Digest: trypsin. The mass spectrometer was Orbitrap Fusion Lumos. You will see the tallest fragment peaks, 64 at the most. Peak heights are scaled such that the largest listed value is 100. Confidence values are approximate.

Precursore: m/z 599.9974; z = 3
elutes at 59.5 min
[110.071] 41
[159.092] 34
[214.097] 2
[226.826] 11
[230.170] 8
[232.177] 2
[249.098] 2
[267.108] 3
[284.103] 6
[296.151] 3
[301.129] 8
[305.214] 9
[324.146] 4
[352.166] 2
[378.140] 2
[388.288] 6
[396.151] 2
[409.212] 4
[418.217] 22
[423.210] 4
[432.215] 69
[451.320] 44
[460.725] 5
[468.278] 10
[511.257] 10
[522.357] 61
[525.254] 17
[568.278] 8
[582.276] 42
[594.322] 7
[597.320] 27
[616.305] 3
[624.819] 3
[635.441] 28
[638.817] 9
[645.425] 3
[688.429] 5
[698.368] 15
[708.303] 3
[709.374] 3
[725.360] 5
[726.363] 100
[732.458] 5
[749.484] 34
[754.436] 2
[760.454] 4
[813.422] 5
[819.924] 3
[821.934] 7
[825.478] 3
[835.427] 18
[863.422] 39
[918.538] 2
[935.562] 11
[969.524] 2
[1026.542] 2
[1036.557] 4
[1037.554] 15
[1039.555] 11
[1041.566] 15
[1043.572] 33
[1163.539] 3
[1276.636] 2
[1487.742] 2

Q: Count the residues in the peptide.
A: Number of residues: 9.

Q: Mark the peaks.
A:
m/z 110.071: imm(H)
m/z 159.092: imm(W)
m/z 249.098: int EH-H2O
m/z 267.108: int EH
m/z 296.151: int HW-CO
m/z 301.129: int WN
m/z 305.214: cleaved tag
m/z 324.146: int HW
m/z 378.140: int EEH-H2O
m/z 396.151: int EEH
m/z 423.210: b4-H2O++
m/z 432.215: b4++
m/z 451.320: y1
m/z 468.278: b1
m/z 522.357: y2
m/z 525.254: b5++
m/z 582.276: b6++
m/z 594.322: p-NH3+++
m/z 597.320: b2
m/z 635.441: y3
m/z 638.817: b7++
m/z 698.368: a3
m/z 726.363: b3
m/z 732.458: y4-NH3
m/z 749.484: y4
m/z 835.427: a4
m/z 863.422: b4
m/z 918.538: y5-NH3
m/z 935.562: y5
m/z 1163.539: b6
m/z 1276.636: b7

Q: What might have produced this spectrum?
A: (+304.21)-YEEHWNLAK(+304.21)
Match probability: 99%

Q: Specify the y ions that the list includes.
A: y1, y2, y3, y4 and y5.

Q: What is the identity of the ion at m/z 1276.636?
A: It is b7 at m/z 1276.636: the first 7 residues (YEEHWNL), charge 1+.

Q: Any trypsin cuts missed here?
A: Count: 0.